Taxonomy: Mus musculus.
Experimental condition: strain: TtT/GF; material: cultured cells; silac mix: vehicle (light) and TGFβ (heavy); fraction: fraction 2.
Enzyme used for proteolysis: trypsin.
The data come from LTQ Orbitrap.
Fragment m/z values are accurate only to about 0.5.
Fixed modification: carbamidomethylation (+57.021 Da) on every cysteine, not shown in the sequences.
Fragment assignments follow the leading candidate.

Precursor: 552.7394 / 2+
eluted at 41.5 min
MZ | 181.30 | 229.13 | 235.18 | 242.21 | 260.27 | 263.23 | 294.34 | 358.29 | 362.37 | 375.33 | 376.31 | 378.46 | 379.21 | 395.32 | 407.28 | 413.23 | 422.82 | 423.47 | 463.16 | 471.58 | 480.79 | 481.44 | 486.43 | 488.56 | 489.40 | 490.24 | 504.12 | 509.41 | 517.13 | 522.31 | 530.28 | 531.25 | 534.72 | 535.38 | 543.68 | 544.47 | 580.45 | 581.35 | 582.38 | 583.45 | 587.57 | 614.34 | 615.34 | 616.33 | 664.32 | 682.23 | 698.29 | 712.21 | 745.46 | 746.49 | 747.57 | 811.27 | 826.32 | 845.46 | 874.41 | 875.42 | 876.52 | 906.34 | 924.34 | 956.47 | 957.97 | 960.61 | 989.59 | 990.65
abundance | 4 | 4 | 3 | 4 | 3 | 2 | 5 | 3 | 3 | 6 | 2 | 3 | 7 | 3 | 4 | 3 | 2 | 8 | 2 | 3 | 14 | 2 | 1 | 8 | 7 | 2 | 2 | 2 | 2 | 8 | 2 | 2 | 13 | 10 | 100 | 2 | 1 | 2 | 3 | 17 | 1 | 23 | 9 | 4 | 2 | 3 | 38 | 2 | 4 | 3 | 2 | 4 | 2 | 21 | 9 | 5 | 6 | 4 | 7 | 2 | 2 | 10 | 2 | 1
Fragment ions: 181.30 is y1 +R[+6.0201] | 294.34 is y2 +L | 583.45 is y4 +CE | 698.29 is y5 +D | 845.46 is y6 +F | 960.61 is y7 +D | 480.79 is y7++ | 260.27 is b3 +GSD | 407.28 is b4 +F | 522.31 is b5 +D | 682.23 is b6 +C | 811.27 is b7 +E | 924.34 is b8 +L | 242.21 is b3-H2O | 906.34 is b8-H2O | 543.68 is precursor-H2O++
Candidate: GSDFDCELR[+6.0201]
Match probability: 99%
Alternative assignments: none close
Mods: a heavy SILAC label on R9
Molecular formula: C38[13C]6H67N13O18S
Error: -0.6 ppm
Matched intensity: 56%
Bond coverage: 7 of 8
Source protein: Heterogeneous nuclear ribonucleoprotein K (Hnrnpk, P61979)
Organism: Mus musculus
Precursor neutral mass: 1103.464 Da
Order taken from the database: G1-S2